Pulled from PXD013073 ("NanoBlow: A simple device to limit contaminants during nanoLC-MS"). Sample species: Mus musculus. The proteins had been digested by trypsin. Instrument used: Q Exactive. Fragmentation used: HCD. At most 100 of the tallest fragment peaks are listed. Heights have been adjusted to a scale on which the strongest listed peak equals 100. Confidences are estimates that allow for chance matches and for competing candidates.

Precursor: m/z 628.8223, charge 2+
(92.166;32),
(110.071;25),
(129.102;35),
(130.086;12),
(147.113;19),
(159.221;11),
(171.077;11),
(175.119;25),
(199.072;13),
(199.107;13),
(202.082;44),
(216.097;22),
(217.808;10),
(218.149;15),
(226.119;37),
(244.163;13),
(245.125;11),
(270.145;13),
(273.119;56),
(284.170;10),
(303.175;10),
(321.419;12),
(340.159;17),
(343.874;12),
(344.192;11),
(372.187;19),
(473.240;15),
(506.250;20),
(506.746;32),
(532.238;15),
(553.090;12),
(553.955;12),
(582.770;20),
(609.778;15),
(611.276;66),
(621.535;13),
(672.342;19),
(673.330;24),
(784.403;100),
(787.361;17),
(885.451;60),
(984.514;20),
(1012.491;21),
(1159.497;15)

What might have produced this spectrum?
SGGAVTPQQQQR (99%)

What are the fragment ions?
175.12  y1
202.08  b3
245.13  a4
273.12  b4
303.18  y2
344.19  a5
372.19  b5
473.24  b6
784.40  y6
885.45  y7
984.51  y8